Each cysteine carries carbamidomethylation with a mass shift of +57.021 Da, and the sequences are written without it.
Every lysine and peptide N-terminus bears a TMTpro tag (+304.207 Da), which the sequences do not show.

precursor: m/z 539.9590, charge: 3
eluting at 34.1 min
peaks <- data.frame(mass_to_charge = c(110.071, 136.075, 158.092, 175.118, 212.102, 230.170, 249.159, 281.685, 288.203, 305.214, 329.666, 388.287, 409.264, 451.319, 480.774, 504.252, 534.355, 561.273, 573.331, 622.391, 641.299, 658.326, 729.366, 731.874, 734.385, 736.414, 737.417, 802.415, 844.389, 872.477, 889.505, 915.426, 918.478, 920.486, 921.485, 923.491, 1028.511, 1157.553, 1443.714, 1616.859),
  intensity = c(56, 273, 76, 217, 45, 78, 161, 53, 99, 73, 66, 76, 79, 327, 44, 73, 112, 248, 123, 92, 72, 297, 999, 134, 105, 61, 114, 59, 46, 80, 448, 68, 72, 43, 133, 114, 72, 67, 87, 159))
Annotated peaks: y9 729.366 | b5 889.505 | y8 658.326 | y7 561.273 | y1 175.118 | b2-NH3 573.331 | b5-NH3 872.477 | y1-NH3 158.092 | whole tag 305.214 | y6 504.252 | y8-NH3 641.299 | y12 1028.511 | y11 915.426 | y13 1157.553 | y8 2+ 329.666 | y10 844.389 | int PGG 212.102 | b6 2+ 480.774
Potential peptides:
#1 RELADAPGGGGGTR: confident, 99%
Chemical formula: C60[13C]7H113N21[15N]2O23; Mass error: -0.2 ppm; Explained intensity: 56%; Bonds covered: 9 of 13; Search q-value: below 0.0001; Observed mass: 1616.855 Da; Order not shown by the fragments: G9-T13

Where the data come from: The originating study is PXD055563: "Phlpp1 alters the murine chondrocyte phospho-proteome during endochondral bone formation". The biological material was derived from Mus musculus. Conditions of this sample: material: chondrocytes; extract: total protein (unenriched); fraction: 05. Protein cleavage by trypsin. Acquisition instrument: Orbitrap Fusion Lumos.